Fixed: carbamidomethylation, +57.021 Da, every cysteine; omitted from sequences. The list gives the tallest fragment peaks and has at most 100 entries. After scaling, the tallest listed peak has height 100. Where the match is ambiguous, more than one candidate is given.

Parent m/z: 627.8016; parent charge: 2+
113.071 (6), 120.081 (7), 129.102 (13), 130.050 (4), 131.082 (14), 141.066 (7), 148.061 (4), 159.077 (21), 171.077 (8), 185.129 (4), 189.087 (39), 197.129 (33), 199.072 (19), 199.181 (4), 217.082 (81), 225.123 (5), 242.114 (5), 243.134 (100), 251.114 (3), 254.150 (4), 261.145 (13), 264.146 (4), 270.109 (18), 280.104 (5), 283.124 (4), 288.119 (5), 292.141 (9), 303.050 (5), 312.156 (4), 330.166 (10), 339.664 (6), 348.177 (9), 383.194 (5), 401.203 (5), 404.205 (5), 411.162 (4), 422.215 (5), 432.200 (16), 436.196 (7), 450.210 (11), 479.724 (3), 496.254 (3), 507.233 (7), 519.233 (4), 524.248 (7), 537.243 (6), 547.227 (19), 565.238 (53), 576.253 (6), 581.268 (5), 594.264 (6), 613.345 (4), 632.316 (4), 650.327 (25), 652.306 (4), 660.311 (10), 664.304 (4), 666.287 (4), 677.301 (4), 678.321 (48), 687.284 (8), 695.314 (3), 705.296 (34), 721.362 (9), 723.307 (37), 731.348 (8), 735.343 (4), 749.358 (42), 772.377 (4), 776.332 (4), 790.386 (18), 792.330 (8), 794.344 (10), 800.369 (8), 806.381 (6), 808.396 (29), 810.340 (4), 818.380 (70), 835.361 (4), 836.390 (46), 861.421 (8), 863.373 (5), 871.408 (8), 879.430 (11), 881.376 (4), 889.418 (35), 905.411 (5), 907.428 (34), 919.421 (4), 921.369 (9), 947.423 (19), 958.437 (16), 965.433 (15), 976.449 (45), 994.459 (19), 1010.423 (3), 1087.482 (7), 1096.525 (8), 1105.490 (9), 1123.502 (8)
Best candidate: GTPGHGSEIASEL (confidence 99%)
Mods: none | Error: -0.1 ppm | Backbone bonds with an ion: 9 of 12 | Taxon: Caenorhabditis elegans
Peaks accounted for: 131.08 = a2, 141.07 = b2-H2O, 159.08 = b2, 185.13 = internal-IA, 189.09 = internal-SE-CO, 199.07 = internal-SE-H2O, 217.08 = internal-SE, 243.13 = y2-H2O, 261.15 = y2, 270.11 = internal-ASE-H2O, 288.12 = internal-ASE, 292.14 = internal-PGH, 330.17 = y3-H2O, 348.18 = y3, 401.20 = y4-H2O, 411.16 = internal-HGSE, 422.22 = a5, 432.20 = b5-H2O, 436.20 = internal-PGHGS, 450.21 = b5, 507.23 = b6, 565.24 = internal-PGHGSE, 576.25 = b7-H2O, 594.26 = b7, 695.31 = a8, 705.30 = b8-H2O, 723.31 = b8, 808.40 = a9, 818.38 = b9-H2O, 836.39 = b9, 879.43 = a10, 889.42 = b10-H2O, 907.43 = b10, 976.45 = b11-H2O, 994.46 = b11, 1096.53 = y11, 1105.49 = b12-H2O, 1123.50 = b12

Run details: organism=Caenorhabditis elegans. Sample conditions: strain: syp-4::ha(ie29); gfp::cosa-1(meIs8); genotype: HA-tagged SYP-4, GFP-tagged COSA-1; material: meiotic nuclei from germline; time: young adult (48 hours after L1); medium: peptone-enriched nematode growth medium with E. coli OP50; treatment: bait: anti-HA antibody (SYP-4::HA); extract: anti-HA immunoprecipitation, in-gel digestion. Enzyme used for proteolysis: chymotrypsin.